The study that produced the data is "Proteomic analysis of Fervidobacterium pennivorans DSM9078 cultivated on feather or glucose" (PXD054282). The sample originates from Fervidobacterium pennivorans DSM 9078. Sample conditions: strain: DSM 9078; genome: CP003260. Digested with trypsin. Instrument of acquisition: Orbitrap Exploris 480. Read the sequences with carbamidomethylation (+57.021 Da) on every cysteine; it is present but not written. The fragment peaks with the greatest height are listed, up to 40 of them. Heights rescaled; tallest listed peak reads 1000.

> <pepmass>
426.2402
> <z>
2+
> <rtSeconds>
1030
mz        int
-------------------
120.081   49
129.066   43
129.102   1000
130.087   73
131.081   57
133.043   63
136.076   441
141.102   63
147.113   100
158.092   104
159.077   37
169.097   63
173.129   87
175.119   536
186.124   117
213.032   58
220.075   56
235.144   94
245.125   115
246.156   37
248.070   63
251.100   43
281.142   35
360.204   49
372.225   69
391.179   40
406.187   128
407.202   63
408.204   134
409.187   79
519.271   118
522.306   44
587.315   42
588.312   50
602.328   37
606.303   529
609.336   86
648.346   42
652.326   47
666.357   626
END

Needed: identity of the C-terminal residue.
Arginine (R)

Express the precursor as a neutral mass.
In daltons, 850.466, from (m/z − 1.00728) × 2.

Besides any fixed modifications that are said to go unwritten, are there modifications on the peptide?
No, none.

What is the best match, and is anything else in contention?
GKGSFTVR - 98%

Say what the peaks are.
120.081 = imm F | 158.092 = y1-NH3+ | 169.097 = b2-NH3+ | 175.119 = y1+ | 186.124 = b2+ | 522.306 = y4+ | 609.336 = y5+ | 648.346 = y6-H2O+ | 666.357 = y6+

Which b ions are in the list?
b2.

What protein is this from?
DNA gyrase subunit A (gyrA, H9UC65), residues 253 to 260.

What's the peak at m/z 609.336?
mz=609.336; ion=y5+; description=the last 5 residues (SFTVR), charge 1+

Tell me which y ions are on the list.
y1, y4, y5 and y6.